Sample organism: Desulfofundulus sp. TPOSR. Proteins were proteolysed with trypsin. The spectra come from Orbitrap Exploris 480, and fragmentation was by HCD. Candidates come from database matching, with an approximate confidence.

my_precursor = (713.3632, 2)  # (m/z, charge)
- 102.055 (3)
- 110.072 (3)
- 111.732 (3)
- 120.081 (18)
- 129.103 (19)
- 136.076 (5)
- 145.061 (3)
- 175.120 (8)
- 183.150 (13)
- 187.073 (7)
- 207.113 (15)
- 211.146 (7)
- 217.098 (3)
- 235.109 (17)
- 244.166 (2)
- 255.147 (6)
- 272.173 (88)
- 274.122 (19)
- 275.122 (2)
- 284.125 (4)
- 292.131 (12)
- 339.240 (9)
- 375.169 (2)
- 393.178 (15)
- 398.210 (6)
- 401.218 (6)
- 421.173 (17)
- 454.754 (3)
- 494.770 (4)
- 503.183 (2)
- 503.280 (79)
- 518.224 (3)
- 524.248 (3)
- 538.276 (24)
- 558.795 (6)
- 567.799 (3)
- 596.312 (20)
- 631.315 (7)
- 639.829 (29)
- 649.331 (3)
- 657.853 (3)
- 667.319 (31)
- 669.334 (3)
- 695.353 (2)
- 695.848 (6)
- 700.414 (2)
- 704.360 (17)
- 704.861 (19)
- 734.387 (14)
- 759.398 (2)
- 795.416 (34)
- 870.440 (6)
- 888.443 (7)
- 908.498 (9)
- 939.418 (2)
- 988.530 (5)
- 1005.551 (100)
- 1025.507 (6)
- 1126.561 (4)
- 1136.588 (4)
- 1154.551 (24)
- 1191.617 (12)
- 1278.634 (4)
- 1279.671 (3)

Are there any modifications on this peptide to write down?
Nope.

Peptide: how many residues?
Its length is 12 residues.

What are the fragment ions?
175.12 (y1) | 272.17 (y2) | 401.22 (y3) | 538.28 (y4) | 667.32 (y5) | 795.42 (y6) | 398.21 (y6(2+)) | 908.50 (y7) | 454.75 (y7(2+)) | 1005.55 (y8) | 503.28 (y8(2+)) | 567.80 (y9(2+)) | 1191.62 (y10) | 596.31 (y10(2+)) | 1278.63 (y11) | 639.83 (y11(2+)) | 235.11 (b2) | 292.13 (b3) | 421.17 (b4) | 518.22 (b5) | 631.32 (b6) | 759.40 (b7) | 888.44 (b8) | 1025.51 (b9) | 1154.55 (b10) | 255.15 (y2-NH3) | 988.53 (y8-NH3) | 494.77 (y8-NH3(2+)) | 558.80 (y9-H2O(2+)) | 217.10 (b2-H2O) | 274.12 (b3-H2O) | 870.44 (b8-H2O) | 207.11 (a2) | 393.18 (a4) | 1126.56 (a10) | 704.36 (p-H2O(2+)) | 145.06 (int SG) | 183.15 (int PI-CO) | 187.07 (int GE) | 211.15 (int PI) | 284.13 (int GEP) | 339.24 (int PIK) | 524.25 (int KEHE) | 734.39 (int PIKEHE) | 102.06 (imm(E)) | 110.07 (imm(H)) | 120.08 (imm(F)) | 704.86 (p-H2O(2+) 13C)

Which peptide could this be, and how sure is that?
{"FSGEPIKEHEPR": "99%"}